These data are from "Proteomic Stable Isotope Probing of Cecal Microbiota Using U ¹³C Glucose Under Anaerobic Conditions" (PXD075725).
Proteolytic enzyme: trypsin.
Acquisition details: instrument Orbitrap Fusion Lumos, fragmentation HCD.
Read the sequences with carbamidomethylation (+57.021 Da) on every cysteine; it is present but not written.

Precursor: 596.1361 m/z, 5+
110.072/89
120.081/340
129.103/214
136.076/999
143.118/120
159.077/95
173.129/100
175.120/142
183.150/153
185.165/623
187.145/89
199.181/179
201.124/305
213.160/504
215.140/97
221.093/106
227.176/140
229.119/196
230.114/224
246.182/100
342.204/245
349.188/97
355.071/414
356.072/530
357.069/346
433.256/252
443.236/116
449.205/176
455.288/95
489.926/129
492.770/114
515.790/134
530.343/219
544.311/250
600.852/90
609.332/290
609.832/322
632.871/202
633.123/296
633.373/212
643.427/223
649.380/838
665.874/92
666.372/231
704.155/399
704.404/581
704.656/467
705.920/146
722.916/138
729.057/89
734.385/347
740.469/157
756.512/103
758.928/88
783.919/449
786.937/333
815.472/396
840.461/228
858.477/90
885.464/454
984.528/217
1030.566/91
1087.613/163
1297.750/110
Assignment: YGIDPAKVTTVHNAVIPLSDELLNLKR
Probability: 0.90
Modified residues: none
Formula: C134H222N36O40
Mass error: -0.1 ppm
Share of listed intensity explained: 32%
Bonds covered: 11 of 26
Measured neutral mass: 2975.644 Da
Order taken from the database: Y1-G2, I3-D4, P5-A14, S19-E21, N24-K26
Annotation: y1 (175.120), y4 (530.343), y5 (643.427), y6 (756.512), y9 (1087.613), y9^2 (544.311), y10^2 (600.852), y11 (1297.750), y11^2 (649.380), y11^3 (433.256), y12^2 (705.920), b2 (221.093), b4 (449.205), b14^2 (734.385), b14^3 (489.926), b15^2 (783.919), b16^2 (840.461), imm. H (110.072), imm. Y (136.076)